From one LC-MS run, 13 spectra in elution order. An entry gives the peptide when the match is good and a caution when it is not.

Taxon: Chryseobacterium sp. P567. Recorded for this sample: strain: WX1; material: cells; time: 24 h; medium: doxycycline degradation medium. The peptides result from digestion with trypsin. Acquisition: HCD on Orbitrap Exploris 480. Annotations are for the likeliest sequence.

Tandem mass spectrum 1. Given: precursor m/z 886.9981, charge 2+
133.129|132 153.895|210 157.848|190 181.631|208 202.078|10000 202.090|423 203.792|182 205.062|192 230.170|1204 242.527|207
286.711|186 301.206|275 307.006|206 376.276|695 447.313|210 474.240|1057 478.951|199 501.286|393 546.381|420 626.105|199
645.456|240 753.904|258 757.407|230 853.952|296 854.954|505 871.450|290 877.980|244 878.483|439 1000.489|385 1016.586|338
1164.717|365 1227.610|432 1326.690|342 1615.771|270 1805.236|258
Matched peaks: {"y1": 376.276, "y2": 447.313, "y3": 546.381, "y4": 645.456, "y7": 1016.586, "b1": 301.206, "b3": 501.286, "b6": 757.407, "b7": 871.450, "b8": 1000.489, "b10": 1227.610, "b11": 1326.690, "parent-H2O(2+)": 877.980, "parent-NH3(2+)": 878.483, "cleaved tag": 230.170}
Proposed peptides:
1. (+229.16)-AAEGQANEQVVAK(+229.16) | very strong, 99%

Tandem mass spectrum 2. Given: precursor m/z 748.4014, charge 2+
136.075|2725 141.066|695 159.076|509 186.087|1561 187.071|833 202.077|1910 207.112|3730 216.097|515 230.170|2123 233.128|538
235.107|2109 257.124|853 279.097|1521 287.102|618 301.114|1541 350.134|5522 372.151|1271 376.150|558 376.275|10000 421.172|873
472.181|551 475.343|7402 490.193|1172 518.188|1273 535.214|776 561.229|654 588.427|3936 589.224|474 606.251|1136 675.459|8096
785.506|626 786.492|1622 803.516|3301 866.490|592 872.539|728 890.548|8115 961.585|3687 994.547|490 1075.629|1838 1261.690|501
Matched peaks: {"y1": 376.275, "y2": 475.343, "y3": 588.427, "y4": 675.459, "y5": 803.516, "y6": 890.548, "y7": 961.585, "y8": 1075.629, "y10": 1261.690, "b2": 235.107, "b3": 350.134, "b4": 421.172, "b5": 535.214, "b6": 606.251, "y5-H2O": 785.506, "y5-NH3": 786.492, "y6-H2O": 872.539, "b5-NH3": 518.188, "b6-NH3": 589.224, "a2": 207.112, "int. AS-H2O": 141.066, "int. AS": 159.076, "int. AN": 186.087, "int. DA": 187.071, "int. SQ": 216.097, "int. ANA": 257.124, "int. YD": 279.097, "int. DAN": 301.114, "int. DANA": 372.151, "Y immonium": 136.075, "cleaved tag": 230.170}
Proposed peptides:
1. AYDANASQSLVK(+229.16) | very strong, 99%

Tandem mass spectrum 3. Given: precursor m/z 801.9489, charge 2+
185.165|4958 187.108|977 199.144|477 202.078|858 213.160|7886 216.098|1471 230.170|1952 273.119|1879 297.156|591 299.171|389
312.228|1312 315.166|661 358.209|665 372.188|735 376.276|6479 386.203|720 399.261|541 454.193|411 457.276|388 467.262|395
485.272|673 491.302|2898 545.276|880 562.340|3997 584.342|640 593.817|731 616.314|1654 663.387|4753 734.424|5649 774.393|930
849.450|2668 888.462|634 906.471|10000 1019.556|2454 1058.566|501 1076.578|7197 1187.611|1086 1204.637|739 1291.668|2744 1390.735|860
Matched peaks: {"y1": 376.276, "y2": 491.302, "y3": 562.340, "y4": 663.387, "y5": 734.424, "y6": 849.450, "y7": 906.471, "y8": 1019.556, "y9": 1076.578, "y10": 1204.637, "y11": 1291.668, "y12": 1390.735, "b2": 213.160, "b3": 312.228, "b4": 399.261, "b6": 584.342, "y7-H2O": 888.462, "y9-H2O": 1058.566, "y10-NH3": 1187.611, "y10-H2O(2+)": 593.817, "a2": 185.165, "int. VS": 187.108, "int. VV": 199.144, "int. SQ": 216.098, "int. SQG": 273.119, "int. VSQ-H2O": 297.156, "int. QGL": 299.171, "int. VSQ": 315.166, "int. VSQG": 372.188, "int. SQGL": 386.203, "cleaved tag": 230.170}
Proposed peptides:
1. IVVSQGLGDATADK(+229.16) | very strong, 99%

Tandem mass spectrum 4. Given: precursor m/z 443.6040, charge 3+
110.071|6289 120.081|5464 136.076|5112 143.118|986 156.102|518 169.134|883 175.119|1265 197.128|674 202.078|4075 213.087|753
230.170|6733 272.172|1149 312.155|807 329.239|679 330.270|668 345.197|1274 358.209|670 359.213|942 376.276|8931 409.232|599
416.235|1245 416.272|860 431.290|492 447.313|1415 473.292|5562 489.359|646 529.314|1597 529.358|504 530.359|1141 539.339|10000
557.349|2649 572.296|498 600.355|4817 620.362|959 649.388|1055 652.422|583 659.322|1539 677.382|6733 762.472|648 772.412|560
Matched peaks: {"y1": 376.276, "y2": 539.339, "y3": 652.422, "b2": 473.292, "b3": 620.362, "b4": 677.382, "a1": 330.270, "a4": 649.388, "F immonium": 120.081, "Y immonium": 136.076, "cleaved tag": 230.170}
Proposed peptides:
1. K(+229.16)DFGIYK(+229.16) | moderate, 70%
2. other | very weak, 30%

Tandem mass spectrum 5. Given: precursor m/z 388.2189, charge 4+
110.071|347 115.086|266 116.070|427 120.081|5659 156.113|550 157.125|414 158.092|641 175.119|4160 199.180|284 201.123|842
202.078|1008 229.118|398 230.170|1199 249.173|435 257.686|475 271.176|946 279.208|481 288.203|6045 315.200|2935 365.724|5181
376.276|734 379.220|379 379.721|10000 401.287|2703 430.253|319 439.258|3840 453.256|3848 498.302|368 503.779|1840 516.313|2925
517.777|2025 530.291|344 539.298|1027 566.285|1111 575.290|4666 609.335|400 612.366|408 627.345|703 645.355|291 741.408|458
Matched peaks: {"y1": 175.119, "y2": 288.203, "y3": 401.287, "y4": 516.313, "y5": 645.355, "b2(2+)": 257.686, "b3(2+)": 315.200, "b4(2+)": 379.721, "b5(2+)": 453.256, "b6(2+)": 517.777, "b7(2+)": 575.290, "y1-NH3": 158.092, "y2-NH3": 271.176, "y4-H2O": 498.302, "y5-H2O": 627.345, "b2-NH3(2+)": 249.173, "b3-NH3": 612.366, "b4-NH3": 741.408, "b7-H2O(2+)": 566.285, "int. DL-CO": 201.123, "int. DL": 229.118, "F immonium": 120.081, "cleaved tag": 230.170}
Proposed peptides:
1. (+229.16)-KRDEFEDLLR | strong, 95%

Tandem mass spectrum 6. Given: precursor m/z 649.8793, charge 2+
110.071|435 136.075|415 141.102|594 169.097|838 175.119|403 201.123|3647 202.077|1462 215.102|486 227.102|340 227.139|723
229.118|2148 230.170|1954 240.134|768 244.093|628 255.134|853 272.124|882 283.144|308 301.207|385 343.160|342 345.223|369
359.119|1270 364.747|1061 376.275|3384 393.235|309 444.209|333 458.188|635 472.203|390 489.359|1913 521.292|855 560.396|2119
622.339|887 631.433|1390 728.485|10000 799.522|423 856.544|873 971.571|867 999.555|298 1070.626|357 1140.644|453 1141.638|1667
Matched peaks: {"y1": 376.275, "y2": 489.359, "y3": 560.396, "y4": 631.433, "y5": 728.485, "y5(2+)": 364.747, "y6": 799.522, "y7": 856.544, "y8": 971.571, "b2": 229.118, "a2": 201.123, "int. AP-CO": 141.102, "int. AP": 169.097, "int. VD": 215.102, "int. APA": 240.134, "int. DGA": 244.093, "int. VDG": 272.124, "int. VDGA": 343.160, "cleaved tag": 230.170}
Proposed peptides:
1. DIVDGAPAAIK(+229.16) | very strong, 99%

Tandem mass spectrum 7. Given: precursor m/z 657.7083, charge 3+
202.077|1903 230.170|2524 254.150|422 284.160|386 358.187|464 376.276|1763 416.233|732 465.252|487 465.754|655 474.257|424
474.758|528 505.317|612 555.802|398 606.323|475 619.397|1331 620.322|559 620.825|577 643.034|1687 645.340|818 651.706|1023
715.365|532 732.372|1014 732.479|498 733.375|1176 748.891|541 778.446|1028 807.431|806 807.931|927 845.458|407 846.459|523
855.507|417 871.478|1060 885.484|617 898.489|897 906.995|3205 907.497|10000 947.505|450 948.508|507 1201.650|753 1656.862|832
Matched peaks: none
Proposed peptides: unknown

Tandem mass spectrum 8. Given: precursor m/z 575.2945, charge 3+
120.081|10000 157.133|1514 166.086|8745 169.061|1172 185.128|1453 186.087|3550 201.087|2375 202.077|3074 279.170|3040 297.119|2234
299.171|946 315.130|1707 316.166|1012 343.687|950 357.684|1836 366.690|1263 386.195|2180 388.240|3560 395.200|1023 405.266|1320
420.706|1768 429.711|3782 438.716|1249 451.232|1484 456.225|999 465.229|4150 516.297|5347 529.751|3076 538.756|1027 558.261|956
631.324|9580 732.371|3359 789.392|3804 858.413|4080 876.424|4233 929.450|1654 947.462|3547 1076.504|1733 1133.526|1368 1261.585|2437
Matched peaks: {"y1": 166.086, "y2": 279.170, "b2": 388.240, "b3": 516.297, "b4": 631.324, "b5": 732.371, "b6": 789.392, "b7": 876.424, "b8": 947.462, "b9": 1076.504, "b10": 1133.526, "b11": 1261.585, "b7-H2O": 858.413, "b8-H2O": 929.450, "int. IA-CO": 157.133, "int. IA": 185.128, "int. GQ": 186.087, "int. AE": 201.087, "int. GQI": 299.171, "int. AQD": 315.130, "F immonium": 120.081}
Proposed peptides:
1. (+229.16)-SAQDTGSAEGQIALF | very strong, 99%

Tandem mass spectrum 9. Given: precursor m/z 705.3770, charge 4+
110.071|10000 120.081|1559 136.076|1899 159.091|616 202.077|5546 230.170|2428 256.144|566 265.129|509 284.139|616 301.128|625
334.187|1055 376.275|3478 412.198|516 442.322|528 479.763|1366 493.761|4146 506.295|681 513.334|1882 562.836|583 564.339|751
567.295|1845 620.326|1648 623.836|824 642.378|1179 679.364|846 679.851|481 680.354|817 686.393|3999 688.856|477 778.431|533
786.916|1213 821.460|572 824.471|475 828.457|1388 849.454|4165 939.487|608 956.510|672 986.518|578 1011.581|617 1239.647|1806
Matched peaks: {"y1": 376.275, "y2": 513.334, "y3": 642.378, "y4": 828.457, "y5": 956.510, "y7": 1239.647, "y7(2+)": 620.326, "y8(2+)": 688.856, "y10(2+)": 786.916, "b4": 686.393, "b5": 849.454, "b6": 986.518, "b6(2+)": 493.761, "b7(2+)": 567.295, "b8(2+)": 623.836, "y5-NH3": 939.487, "y8-H2O(2+)": 679.851, "a5": 821.460, "int. PW-CO": 256.144, "int. PW": 284.139, "int. YH": 301.128, "int. PVH": 334.187, "int. PWQ": 412.198, "H immonium": 110.071, "F immonium": 120.081, "Y immonium": 136.076, "W immonium": 159.091, "cleaved tag": 230.170}
Proposed peptides:
1. (+229.16)-VVED(+14.02)YHFIPVHPWQWEHK(+229.16) | weak, 50%
2. (+229.16)-VVE(+14.02)DYHFIPVHPWQWEHK(+229.16) | very weak, 25%
3. other | very weak, 25%

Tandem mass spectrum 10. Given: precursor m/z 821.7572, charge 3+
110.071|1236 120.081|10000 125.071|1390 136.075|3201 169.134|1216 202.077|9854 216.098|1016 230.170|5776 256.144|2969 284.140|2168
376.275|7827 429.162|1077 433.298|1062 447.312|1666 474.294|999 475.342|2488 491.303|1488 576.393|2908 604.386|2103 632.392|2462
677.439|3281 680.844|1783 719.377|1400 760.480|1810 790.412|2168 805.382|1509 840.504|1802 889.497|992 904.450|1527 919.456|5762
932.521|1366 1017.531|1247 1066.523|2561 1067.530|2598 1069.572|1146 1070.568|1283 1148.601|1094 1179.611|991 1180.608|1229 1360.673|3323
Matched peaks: {"y1": 376.275, "y2": 475.342, "y3": 576.393, "y4": 677.439, "y5": 840.504, "y7": 1069.572, "b2": 474.294, "b5": 719.377, "b6": 790.412, "b7": 919.456, "b8": 1066.523, "b9": 1179.611, "y8-NH3": 1180.608, "int. SQ": 216.098, "F immonium": 120.081, "Y immonium": 136.075, "cleaved tag": 230.170, "b8 iso1": 1067.530, "y7 iso1": 1070.568}
Proposed peptides:
1. (+229.16)-MIMGGAEFLSQNN(+0.98)YTTVK(+229.16) | weak, 60%
2. (+229.16)-MIMGGAEFLSQN(+0.98)NYTTVK(+229.16) | very weak, 35%

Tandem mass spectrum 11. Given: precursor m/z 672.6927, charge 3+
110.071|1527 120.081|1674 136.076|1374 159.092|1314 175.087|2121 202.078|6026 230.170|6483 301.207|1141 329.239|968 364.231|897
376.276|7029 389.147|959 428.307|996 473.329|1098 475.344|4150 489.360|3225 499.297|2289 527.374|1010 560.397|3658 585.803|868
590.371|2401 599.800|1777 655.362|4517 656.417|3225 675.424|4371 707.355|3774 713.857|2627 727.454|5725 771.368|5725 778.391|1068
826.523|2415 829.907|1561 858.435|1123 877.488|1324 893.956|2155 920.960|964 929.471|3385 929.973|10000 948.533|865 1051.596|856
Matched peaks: {"y1": 376.276, "y2": 475.344, "y3": 590.371, "y10(2+)": 655.362, "y13(2+)": 858.435, "b1": 301.207, "b4": 707.355, "b5": 778.391, "Y immonium": 136.076, "cleaved tag": 230.170}
Proposed peptides:
1. (+229.16)-AQYDAVVAELDDVK(+229.16) with a sodium ion in place of a proton (+21.982 Da) (unlocalised) | weak, 40%
2. other | weak, 60%

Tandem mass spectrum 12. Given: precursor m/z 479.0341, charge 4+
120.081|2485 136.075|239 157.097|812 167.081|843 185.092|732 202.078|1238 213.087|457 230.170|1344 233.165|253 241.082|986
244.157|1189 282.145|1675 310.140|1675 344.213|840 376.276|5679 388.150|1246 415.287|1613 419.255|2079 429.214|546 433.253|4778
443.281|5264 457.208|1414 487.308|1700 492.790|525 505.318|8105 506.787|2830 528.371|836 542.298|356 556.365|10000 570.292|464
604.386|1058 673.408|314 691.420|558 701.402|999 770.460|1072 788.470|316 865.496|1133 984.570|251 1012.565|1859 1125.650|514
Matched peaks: {"y1": 376.276, "y2": 505.318, "y3": 604.386, "y4": 691.420, "y5": 788.470, "b2": 344.213, "b3": 443.281, "b4": 556.365, "b7": 865.496, "b8": 1012.565, "b9": 1125.650, "y2-H2O": 487.308, "y2-H2O(2+)": 244.157, "y4-H2O": 673.408, "y5-H2O": 770.460, "a3": 415.287, "a4": 528.371, "a8": 984.570, "int. GV": 157.097, "int. PS-H2O": 167.081, "int. PS": 185.092, "int. T(-18.01)E": 213.087, "int. PT(-18.01)E": 310.140, "int. PT(-18.01)EF": 457.208, "int. PT(-18.01)EFI": 570.292, "F immonium": 120.081, "cleaved tag": 230.170}
Proposed peptides:
1. (+229.16)-GGVIPT(-18.01)EFIPSVEK(+229.16) | weak, 60%
2. (+229.16)-GGVIPTE(-18.01)FIPSVEK(+229.16) | very weak, 25%

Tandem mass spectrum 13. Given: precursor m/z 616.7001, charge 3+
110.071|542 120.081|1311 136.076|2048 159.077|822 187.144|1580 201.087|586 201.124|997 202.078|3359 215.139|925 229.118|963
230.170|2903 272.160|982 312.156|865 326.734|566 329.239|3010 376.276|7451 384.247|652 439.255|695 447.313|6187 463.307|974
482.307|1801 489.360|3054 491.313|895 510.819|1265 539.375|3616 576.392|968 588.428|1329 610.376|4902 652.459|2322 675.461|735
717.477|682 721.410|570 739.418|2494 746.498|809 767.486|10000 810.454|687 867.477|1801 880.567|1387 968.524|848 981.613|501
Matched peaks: {"y1": 376.276, "y2": 447.313, "y3": 610.376, "y4": 739.418, "y5": 810.454, "y6": 867.477, "y7": 968.524, "b1": 329.239, "b3": 539.375, "b4": 652.459, "b5": 767.486, "b6": 880.567, "b7": 981.613, "y4-H2O": 721.410, "int. TG": 159.077, "int. IT-CO": 187.144, "int. AE": 201.087, "int. ID-CO": 201.124, "int. IT": 215.139, "int. ID": 229.118, "int. ITG": 272.160, "int. PIID": 439.255, "Y immonium": 136.076, "cleaved tag": 230.170}
Proposed peptides:
1. (+229.16)-VPIIDITGAEYAK(+229.16) | very strong, 99%